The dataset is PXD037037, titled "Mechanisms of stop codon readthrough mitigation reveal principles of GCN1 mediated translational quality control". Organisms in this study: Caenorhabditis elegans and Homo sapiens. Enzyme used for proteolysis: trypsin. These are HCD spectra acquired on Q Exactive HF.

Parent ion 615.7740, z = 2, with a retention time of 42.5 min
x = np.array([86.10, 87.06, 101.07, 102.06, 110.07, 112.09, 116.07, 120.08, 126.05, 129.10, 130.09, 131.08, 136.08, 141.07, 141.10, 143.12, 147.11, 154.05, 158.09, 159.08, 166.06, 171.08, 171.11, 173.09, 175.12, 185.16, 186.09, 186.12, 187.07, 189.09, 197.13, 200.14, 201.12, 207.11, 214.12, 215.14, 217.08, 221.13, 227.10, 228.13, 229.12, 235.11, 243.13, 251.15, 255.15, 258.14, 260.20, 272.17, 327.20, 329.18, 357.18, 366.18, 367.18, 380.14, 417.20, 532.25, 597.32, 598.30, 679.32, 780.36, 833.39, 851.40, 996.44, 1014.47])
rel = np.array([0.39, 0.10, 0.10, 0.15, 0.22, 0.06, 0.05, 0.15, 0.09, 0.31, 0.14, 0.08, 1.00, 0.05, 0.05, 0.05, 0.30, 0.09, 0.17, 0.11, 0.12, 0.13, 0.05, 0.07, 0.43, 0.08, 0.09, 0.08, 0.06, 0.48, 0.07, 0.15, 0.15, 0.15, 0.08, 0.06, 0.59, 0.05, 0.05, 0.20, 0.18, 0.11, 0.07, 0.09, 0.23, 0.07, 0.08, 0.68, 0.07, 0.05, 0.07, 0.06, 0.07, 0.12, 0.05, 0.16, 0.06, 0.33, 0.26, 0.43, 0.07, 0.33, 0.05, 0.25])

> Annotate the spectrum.
- 175.12: y(1) +R
- 532.25: y(4) +NNE
- 679.32: y(5) +F
- 780.36: y(6) +T
- 851.40: y(7) +A
- 1014.47: y(8) +Y
- 217.08: b(2) +SE
- 380.14: b(3) +Y
- 158.09: y(1)-NH3
- 833.39: y(7)-H2O
- 417.20: y(7)-H2O^2
- 189.09: a(2)
- 173.09: AT internal
- 207.11: YA-CO internal
- 235.11: YA internal
- 87.06: Imm-N
- 102.06: Imm-E
- 112.09: Imm-R-NH3
- 120.08: Imm-F
- 136.08: Imm-Y

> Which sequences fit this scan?
SEYATFNNER 0.99

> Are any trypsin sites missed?
The peptide contains none.